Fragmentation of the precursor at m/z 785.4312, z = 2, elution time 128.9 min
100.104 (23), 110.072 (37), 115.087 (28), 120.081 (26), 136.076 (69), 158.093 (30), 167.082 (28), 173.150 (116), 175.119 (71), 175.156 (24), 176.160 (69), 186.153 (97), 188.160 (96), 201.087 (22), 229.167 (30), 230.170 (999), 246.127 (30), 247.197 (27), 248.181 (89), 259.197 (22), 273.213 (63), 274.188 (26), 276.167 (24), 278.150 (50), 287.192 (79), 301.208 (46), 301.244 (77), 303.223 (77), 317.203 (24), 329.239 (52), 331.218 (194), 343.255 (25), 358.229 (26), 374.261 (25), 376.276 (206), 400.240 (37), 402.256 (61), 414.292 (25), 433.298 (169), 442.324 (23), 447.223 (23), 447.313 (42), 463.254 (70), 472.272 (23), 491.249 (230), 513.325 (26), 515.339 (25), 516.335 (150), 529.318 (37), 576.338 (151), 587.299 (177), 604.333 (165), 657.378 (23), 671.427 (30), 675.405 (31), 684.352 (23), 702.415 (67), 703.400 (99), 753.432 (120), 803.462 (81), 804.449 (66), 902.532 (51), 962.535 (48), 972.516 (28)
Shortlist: {"[TMT6plex]-TC[Carbamidomethyl]IVTWM[Oxidation]GK[TMT6plex]": "near certain"}
Modifications: a TMT 6/10/11-plex tag on the N-terminus, carbamidomethylation on C2, oxidation on M7 and a TMT 6/10/11-plex tag on K9
Chemical formula: C64[13C]8H118N14[15N]2O18S2
Calculated mass: 1568.8461 Da
Share of listed intensity explained: 59%
Cleavages seen: 7 of 8
Protein: fructose-bisphosphate aldolase (EHUX00137_LOCUS43421, A0A6T0BKL7)
Taxon: Emiliania huxleyi
Observed mass: 1568.848 Da
Annotated peaks: 376.276: y1, 433.298: y2, 331.218: b1, 491.249: b2, 604.333: b3, 703.400: b4, 804.449: b5, 516.335: y3-CH4SO, 702.415: y4-CH4SO, 803.462: y5-CH4SO, 902.532: y6-CH4SO, 972.516: b6-H2O, 303.223: a1, 463.254: a2, 576.338: a3, 675.405: a4, 753.432: p-CH4SO++, 230.170: cleaved tag

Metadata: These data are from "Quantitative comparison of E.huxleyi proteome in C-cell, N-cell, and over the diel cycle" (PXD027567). The material is from Emiliania huxleyi. Peptides were produced with trypsin as the protease. Instrument: Q Exactive HF (fragmentation by HCD).